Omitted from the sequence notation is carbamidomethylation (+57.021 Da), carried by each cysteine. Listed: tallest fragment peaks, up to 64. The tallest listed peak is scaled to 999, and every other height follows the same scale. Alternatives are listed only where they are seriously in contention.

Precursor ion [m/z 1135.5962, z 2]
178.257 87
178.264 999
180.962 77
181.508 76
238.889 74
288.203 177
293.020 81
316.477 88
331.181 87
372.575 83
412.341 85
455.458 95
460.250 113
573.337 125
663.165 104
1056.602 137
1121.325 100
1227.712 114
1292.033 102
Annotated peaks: y2 +IR 288.20; y4 +GD 460.25; y5 +L 573.34; y10 1056.60
Matches: {"VLNTGSDVEEAVADALLLGDIR": 0.60, "none of these": 0.40}

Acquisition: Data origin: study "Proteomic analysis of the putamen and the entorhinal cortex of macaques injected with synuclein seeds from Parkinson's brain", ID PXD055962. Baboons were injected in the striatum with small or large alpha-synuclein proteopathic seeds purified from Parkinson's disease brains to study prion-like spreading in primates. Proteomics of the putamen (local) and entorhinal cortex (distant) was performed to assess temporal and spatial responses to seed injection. Sample details: organism: Papio (baboon). Digestion enzyme: trypsin. The mass spectrometer used was Orbitrap Fusion Lumos, with HCD as the fragmentation method.